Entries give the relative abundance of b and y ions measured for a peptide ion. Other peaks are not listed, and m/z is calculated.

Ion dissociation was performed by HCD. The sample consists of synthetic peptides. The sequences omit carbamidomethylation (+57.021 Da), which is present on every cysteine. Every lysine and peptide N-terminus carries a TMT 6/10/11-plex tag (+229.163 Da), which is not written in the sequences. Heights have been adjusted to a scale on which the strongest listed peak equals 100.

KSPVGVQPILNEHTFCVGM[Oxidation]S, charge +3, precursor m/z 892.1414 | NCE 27
[577.869, 100] b7²⁺
[513.839, 18] b6²⁺
[682.937, 16] b9²⁺
[861.022, 12] b12²⁺
[739.479, 11] b10²⁺
[569.206, 10] y5
[929.551, 9] b13²⁺
[310.107, 8] y3
[435.794, 8] b4²⁺
[980.075, 7] b14²⁺
[1053.609, 7] b15²⁺
[1183.159, 7] b17²⁺
[760.847, 6] y13²⁺
[1154.730, 6] b7
[253.085, 5] y2
[409.175, 5] y4
[796.500, 5] b11²⁺
[1520.687, 5] y13
[464.305, 4] b5²⁺
[716.274, 4] y6
[1026.671, 4] b6
[1211.669, 4] b18²⁺
[626.395, 3] b8²⁺
[817.322, 3] y7
[954.381, 3] y8
[337.734, 2] b2²⁺
[1197.466, 2] y10
[1310.550, 2] y11
[587.428, 1] b1
[674.460, 1] b2
[824.877, 1] y14²⁺
[927.603, 1] b5
[1083.423, 1] y9

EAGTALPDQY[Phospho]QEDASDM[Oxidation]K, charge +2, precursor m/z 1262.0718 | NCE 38
[659.356, 100] b5
[772.440, 77] b6
[588.319, 47] b4
[359.213, 36] b1
[430.250, 22] b2
[984.520, 20] b8
[376.276, 19] y1
[487.271, 17] b3
[523.311, 17] y2
[796.407, 8] y5
[1112.578, 4] b9
[725.370, 3] y4
[911.434, 3] y6
[638.338, 2] y3
[876.355, 2] y12²⁺
[1040.477, 2] y7
[1168.535, 2] y8
[1751.703, 2] y12
[869.493, 1] b7
[1355.608, 1] b10
[1727.736, 1] b13

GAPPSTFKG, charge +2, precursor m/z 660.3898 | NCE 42
[358.229, 100] b2
[962.551, 90] y7
[287.192, 67] b1
[865.498, 53] y6
[481.779, 30] y7²⁺
[768.445, 30] y5
[433.297, 23] y2
[580.366, 23] y3
[681.413, 23] y4
[740.414, 13] b6
[887.482, 12] b7
[455.282, 9] b3

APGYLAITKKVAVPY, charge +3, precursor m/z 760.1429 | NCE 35
[301.207, 100] b1
[279.134, 83] y2
[951.113, 17] b12²⁺
[618.345, 15] b4
[802.466, 11] b6
[915.595, 11] b11²⁺
[989.611, 11] y14²⁺
[1000.647, 11] b13²⁺
[687.431, 9] b9²⁺
[731.429, 9] b5
[866.060, 6] b10²⁺
[378.202, 4] y3
[455.282, 4] b3
[682.439, 4] y8²⁺
[774.500, 4] y10²⁺
[738.981, 2] y9²⁺
[905.566, 2] y6

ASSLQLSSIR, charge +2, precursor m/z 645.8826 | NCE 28
[175.119, 100] y1
[716.414, 63] b5
[301.207, 60] b1
[990.558, 48] y9
[829.498, 34] b6
[1003.562, 31] b8
[916.530, 25] b7
[388.239, 21] b2
[588.355, 20] b4
[475.271, 19] b3
[703.410, 19] y6
[1116.646, 18] b9
[903.526, 15] y8
[462.267, 13] y4
[816.494, 11] y7
[288.203, 10] y2
[375.235, 10] y3

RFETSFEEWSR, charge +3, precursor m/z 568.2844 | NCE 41
[175.119, 100] y1
[563.790, 90] b7²⁺
[577.273, 83] y4
[706.315, 83] y5
[448.230, 75] y3
[628.311, 69] b8²⁺
[853.384, 47] y6
[940.416, 42] y7
[331.695, 37] b3²⁺
[193.639, 36] b1²⁺
[262.151, 35] y2
[499.269, 30] b6²⁺
[425.735, 28] b5²⁺
[1041.464, 25] y8
[1126.573, 20] b7
[1255.616, 16] b8
[850.462, 14] b5
[382.219, 12] b4²⁺
[386.271, 11] b1
[1317.575, 11] y10
[662.382, 10] b3
[764.867, 10] b10²⁺
[997.530, 8] b6
[1170.506, 8] y9
[721.351, 6] b9²⁺
[267.173, 5] b2²⁺
[533.340, 5] b2
[763.430, 5] b4
[289.140, 1] y4²⁺

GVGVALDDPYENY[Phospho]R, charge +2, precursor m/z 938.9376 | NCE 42
[921.350, 100] y6
[287.192, 59] b1
[443.282, 57] b3
[175.119, 48] y1
[542.350, 46] b4
[613.387, 41] b5
[386.260, 32] b2
[956.525, 31] b8
[532.192, 24] y3
[418.149, 10] y2
[726.471, 9] b6
[841.498, 9] b7
[1036.377, 5] y7

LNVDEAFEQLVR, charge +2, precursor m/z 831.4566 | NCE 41
[175.119, 100] y1
[871.472, 77] b6
[671.393, 62] b4
[800.435, 58] b5
[991.521, 57] y8
[457.297, 52] b2
[343.254, 48] b1
[515.330, 38] y4
[1018.541, 28] b7
[862.478, 27] y7
[1147.583, 25] b8
[1319.659, 19] y11
[556.366, 17] b3
[1106.548, 16] y9
[274.187, 11] y2
[387.271, 11] y3
[1275.642, 11] b9
[1205.616, 9] y10
[644.373, 7] y5
[791.441, 7] y6
[1388.726, 2] b10